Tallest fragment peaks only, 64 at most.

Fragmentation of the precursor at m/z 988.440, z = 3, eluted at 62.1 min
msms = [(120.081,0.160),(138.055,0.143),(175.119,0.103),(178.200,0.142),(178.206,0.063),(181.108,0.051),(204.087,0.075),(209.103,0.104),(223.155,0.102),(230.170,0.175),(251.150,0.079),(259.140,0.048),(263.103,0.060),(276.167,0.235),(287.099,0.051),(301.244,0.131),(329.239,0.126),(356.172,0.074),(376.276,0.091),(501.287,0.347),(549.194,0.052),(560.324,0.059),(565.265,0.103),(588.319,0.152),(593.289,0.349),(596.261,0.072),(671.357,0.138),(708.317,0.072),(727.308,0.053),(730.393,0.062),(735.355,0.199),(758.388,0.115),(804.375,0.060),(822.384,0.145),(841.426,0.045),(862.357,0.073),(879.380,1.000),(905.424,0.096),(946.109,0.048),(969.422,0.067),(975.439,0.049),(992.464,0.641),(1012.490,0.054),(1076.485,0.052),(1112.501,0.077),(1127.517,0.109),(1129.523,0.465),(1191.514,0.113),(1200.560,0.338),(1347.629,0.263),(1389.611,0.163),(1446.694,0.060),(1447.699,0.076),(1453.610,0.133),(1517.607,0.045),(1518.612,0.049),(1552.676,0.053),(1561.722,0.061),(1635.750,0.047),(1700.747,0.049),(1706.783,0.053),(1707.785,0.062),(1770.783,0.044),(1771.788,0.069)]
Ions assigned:
120.081: immonium F
175.119: y1+
181.108: int. AH-CO
209.103: int. AH
223.155: int. HI-CO
230.170: intact tag
251.150: int. HI
259.140: y2-NH3+
263.103: int. DF
276.167: y2+
287.099: int. GND
301.244: a1+
329.239: b1+
356.172: int. FAH
501.287: b3+
560.324: a4+
565.265: y10++
588.319: b4+
593.289: y5+
671.357: b5-CH4SO+
708.317: y6+
735.355: b5+
758.388: b6-CH4SO+
804.375: b6-H2O+
822.384: b6+
862.357: y8-NH3+
879.380: y8+
905.424: b7-CH4SO+
969.422: b7+
975.439: y9-NH3+
992.464: y9+
1076.485: b9-CH4SO+
1112.501: y10-NH3+
1129.523: y10+
1191.514: b10-CH4SO+
1200.560: y11+
1347.629: y12+
1446.694: y13+
1447.699: y13+ 13C
1453.610: b12-CH4SO+
1517.607: b12+
1518.612: b12+ 13C
1552.676: b13-CH4SO+
1561.722: y14+
1770.783: b15-CH4SO+
1771.788: b15-CH4SO+ 13C
Rank 1: [+229.1629]-VGDSM[+15.9949]SM[+15.9949]GNDFDVFAHIGNDTSETR, 0.99
Mods: a TMT 6/10/11-plex tag on the N-terminus, oxidation on M5 and oxidation on M7
Molecular formula: C119[13C]4H188N33[15N]O47S2
Theoretical neutral mass: 2962.2912 Da
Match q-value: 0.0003
Species: Mus musculus
Precursor neutral mass: 2962.298 Da
Order not fixed by the main ion series: G2-D3, G8-F11, G18-N19, T21-E23

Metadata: The sample was sourced from Mus musculus. Recorded for this sample: run type: fraction series; material: liver; genotype: Hlcs floxed; time: 24 h fasted; tmt mix: eGFP-injected control and iCre-injected Hlcs liver knockout; fraction: 17. Protein digestion was performed with trypsin. Mass spectrometer: Orbitrap Fusion Lumos. Fragmentation method: HCD.